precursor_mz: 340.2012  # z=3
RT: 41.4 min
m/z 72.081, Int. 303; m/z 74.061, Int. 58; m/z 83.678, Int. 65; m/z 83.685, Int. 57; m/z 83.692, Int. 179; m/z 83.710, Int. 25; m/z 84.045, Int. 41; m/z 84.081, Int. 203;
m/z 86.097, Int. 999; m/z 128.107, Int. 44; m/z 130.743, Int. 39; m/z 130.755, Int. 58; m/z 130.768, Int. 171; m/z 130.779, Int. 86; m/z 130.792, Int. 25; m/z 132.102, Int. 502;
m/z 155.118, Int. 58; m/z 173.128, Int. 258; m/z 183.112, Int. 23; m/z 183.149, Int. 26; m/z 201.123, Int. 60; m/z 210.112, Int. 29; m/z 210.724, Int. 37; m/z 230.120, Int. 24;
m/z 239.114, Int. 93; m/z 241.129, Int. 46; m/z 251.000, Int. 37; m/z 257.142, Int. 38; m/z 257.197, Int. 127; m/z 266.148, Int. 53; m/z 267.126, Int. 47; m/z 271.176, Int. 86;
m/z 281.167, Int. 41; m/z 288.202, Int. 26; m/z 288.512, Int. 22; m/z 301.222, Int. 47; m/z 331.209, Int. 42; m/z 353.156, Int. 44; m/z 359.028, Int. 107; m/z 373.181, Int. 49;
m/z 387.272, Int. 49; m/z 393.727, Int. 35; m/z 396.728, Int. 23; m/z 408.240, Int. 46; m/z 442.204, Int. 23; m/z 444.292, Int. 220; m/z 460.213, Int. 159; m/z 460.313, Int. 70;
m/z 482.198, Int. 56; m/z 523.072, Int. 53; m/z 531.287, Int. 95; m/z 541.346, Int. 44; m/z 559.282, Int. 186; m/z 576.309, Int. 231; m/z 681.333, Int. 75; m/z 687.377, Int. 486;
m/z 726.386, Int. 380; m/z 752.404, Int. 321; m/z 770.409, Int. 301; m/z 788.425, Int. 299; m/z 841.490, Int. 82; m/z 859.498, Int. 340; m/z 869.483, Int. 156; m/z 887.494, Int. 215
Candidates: {"TRDSVKTVL": "near certain"}
Modified residues: none
Precursor mass error: -0.1 ppm
Cleavages seen: 6 of 8
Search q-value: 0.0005
From protein: Nucleoporin NUP188 (NUP188, Q5SRE5)
Protein positions: 104-112
Taxon: Homo sapiens
Observed mass: 1017.582 Da
Order taken from the database: T1-D3
Annotation:
m/z 72.081, Int. 303 [Imm-V]; m/z 74.061, Int. 58 [a1]; m/z 83.678, Int. 65 [unknown]; m/z 83.685, Int. 57 [unknown]; m/z 83.692, Int. 179 [unknown]; m/z 83.710, Int. 25 [unknown]; m/z 84.045, Int. 41 [unknown]; m/z 84.081, Int. 203 [Imm-K-17];
m/z 86.097, Int. 999 [Imm-L/I]; m/z 128.107, Int. 44 [unknown]; m/z 130.743, Int. 39 [unknown]; m/z 130.755, Int. 58 [unknown]; m/z 130.768, Int. 171 [unknown]; m/z 130.779, Int. 86 [unknown]; m/z 130.792, Int. 25 [unknown]; m/z 132.102, Int. 502 [y1];
m/z 155.118, Int. 58 [unknown]; m/z 173.128, Int. 258 [int TV-28]; m/z 183.112, Int. 23 [int TV-18]; m/z 183.149, Int. 26 [unknown]; m/z 201.123, Int. 60 [int TV]; m/z 210.112, Int. 29 [unknown]; m/z 210.724, Int. 37 [unknown]; m/z 230.120, Int. 24 [unknown];
m/z 239.114, Int. 93 [unknown]; m/z 241.129, Int. 46 [b2-17]; m/z 251.000, Int. 37 [unknown]; m/z 257.142, Int. 38 [unknown]; m/z 257.197, Int. 127 [unknown]; m/z 266.148, Int. 53 [unknown]; m/z 267.126, Int. 47 [unknown]; m/z 271.176, Int. 86 [unknown];
m/z 281.167, Int. 41 [unknown]; m/z 288.202, Int. 26 [unknown]; m/z 288.512, Int. 22 [unknown]; m/z 301.222, Int. 47 [unknown]; m/z 331.209, Int. 42 [unknown]; m/z 353.156, Int. 44 [unknown]; m/z 359.028, Int. 107 [unknown]; m/z 373.181, Int. 49 [b3];
m/z 387.272, Int. 49 [unknown]; m/z 393.727, Int. 35 [unknown]; m/z 396.728, Int. 23 [unknown]; m/z 408.240, Int. 46 [unknown]; m/z 442.204, Int. 23 [b4-18]; m/z 444.292, Int. 220 [unknown]; m/z 460.213, Int. 159 [b4]; m/z 460.313, Int. 70 [y4];
m/z 482.198, Int. 56 [unknown]; m/z 523.072, Int. 53 [unknown]; m/z 531.287, Int. 95 [a5]; m/z 541.346, Int. 44 [unknown]; m/z 559.282, Int. 186 [b5]; m/z 576.309, Int. 231 [unknown]; m/z 681.333, Int. 75 [unknown]; m/z 687.377, Int. 486 [b6];
m/z 726.386, Int. 380 [unknown]; m/z 752.404, Int. 321 [unknown]; m/z 770.409, Int. 301 [b7-18]; m/z 788.425, Int. 299 [b7]; m/z 841.490, Int. 82 [unknown]; m/z 859.498, Int. 340 [a8]; m/z 869.483, Int. 156 [b8-18]; m/z 887.494, Int. 215 [b8]

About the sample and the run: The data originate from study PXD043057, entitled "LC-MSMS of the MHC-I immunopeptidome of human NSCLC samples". The origin of the sample is Homo sapiens. Sample conditions: material: lung tumor tissue; clinical group: non-small cell lung carcinoma; extract: MHC class I immunoprecipitation (W6/32), eluted peptides. These are peptides measured without any protease digest. The instrument in this experiment was orbitrap.